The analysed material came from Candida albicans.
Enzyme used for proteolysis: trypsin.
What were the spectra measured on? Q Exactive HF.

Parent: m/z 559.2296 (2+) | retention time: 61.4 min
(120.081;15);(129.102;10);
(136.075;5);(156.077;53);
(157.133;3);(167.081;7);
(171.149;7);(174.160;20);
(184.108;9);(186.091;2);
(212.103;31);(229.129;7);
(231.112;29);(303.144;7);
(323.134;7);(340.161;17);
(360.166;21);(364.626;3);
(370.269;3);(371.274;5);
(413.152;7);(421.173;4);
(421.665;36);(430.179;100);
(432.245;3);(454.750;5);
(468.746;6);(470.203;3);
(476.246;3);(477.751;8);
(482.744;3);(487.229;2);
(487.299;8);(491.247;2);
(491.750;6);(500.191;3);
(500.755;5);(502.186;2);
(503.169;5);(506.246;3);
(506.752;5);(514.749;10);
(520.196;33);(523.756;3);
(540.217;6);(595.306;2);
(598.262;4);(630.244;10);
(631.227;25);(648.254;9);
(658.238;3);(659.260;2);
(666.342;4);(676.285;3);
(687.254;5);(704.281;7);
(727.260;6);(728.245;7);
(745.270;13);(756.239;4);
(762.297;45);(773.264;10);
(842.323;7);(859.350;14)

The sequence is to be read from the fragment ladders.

The precursor ion at m/z 559.2296 carries charge 2+, so its neutral mass is 1116.445 Da.

From a start of water plus a proton (19.018), the y ions read from the C-terminal end:
y1 156.077: +137.059 = H
y2 303.144: +147.067 = F
y3 360.166: +57.022 = G
y4 520.196: +160.030 = C(+57.02)
y5 648.254: +128.058 = Q
y6 762.297: +114.043 = N
y7 859.350: +97.053 = P
Interval from the last y ion to the full peptide (MH+): 258.10 = maybe E + E

Beginning at a proton (1.007), read the b ions from the N-terminus:
b? 470.203: +469.196 = a gap, left open
b? 598.262: +128.059 = Q

Putting the steps together: <gap 258.10>PNQC[+57.0215]GFH. This is not a full sequence.

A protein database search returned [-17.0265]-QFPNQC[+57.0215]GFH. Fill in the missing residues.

258.10: [-17.0265]-QF, 258.100 by calculation
The whole peptide comes to 1116.445 Da, against 1116.445 measured.

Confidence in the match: almost certain, 99%
Interpreted peaks:
430.18,y7^2
156.08,y1
762.30,y6
421.67,y7-NH3^2
520.20,y4
212.10,int. PN
231.11,a2
631.23,y5-NH3
360.17,y3
340.16,int. PNQ
120.08,imm F
859.35,y7
745.27,y6-NH3
648.25,y5
184.11,int. PN-CO
704.28,int. PNQC[+57.0215]GF
303.14,y2
842.32,y7-NH3
598.26,b5
500.19,int. PNQC[+57.0215]
470.20,b4
487.23,int. FPNQ
502.19,y4-H2O